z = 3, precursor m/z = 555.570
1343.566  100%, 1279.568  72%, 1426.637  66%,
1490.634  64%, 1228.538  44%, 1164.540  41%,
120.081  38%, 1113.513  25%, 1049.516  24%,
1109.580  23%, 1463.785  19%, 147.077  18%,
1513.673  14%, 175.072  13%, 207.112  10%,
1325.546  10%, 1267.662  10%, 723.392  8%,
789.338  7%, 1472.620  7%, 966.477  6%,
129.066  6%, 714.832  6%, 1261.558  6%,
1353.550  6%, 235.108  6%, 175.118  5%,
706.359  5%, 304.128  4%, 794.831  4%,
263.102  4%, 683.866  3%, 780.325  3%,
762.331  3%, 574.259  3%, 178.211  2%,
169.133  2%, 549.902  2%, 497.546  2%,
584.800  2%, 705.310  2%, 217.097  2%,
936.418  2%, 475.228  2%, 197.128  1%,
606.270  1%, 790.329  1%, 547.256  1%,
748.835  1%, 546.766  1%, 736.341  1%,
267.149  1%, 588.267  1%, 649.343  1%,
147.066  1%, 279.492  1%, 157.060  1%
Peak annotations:
1343.57: y11
1279.57: y11-64
1426.64: y12-64
1490.63: y12
1228.54: y10
1164.54: y10-64
120.08: F immonium
1113.51: y9
1049.52: y9-64
147.08: a2
1513.67: y13-64
175.07: b2
207.11: int(SF-28)
1325.55: y11-18
723.39: y6
789.34: y13^2
1472.62: y12-18
966.48: y8
235.11: int(SF)
175.12: y1
706.36: y6-17
304.13: b3-18
263.10: int(FD)
780.33: y13-18^2
497.55: y12^3
217.10: int(SF-18)
475.23: y8-17^2
649.34: y5-17
157.06: b2-18
ID: SSFDDM[Oxidation]NEGTSFRR
Match confidence: very strong, 99%
PTMs: oxidation on M6; Theoretical neutral mass: 1663.6896 Da; Explained intensity: 84%; Backbone bonds with an ion: 8 of 13; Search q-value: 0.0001; Neutral mass: 1663.688 Da

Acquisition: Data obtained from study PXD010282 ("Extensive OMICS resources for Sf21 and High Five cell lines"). Organisms in this study: Spodoptera frugiperda and Trichoplusia ni. Sample conditions: strain: High Five; material: cells; extract: tryptic peptides, high pH reversed-phase prefractionated; method: MaxQuant Andromeda peak list, HCD FTMS. Digestion enzyme: trypsin. Fragment m/z values are singly charged equivalents where a charge could be assigned, and as recorded otherwise.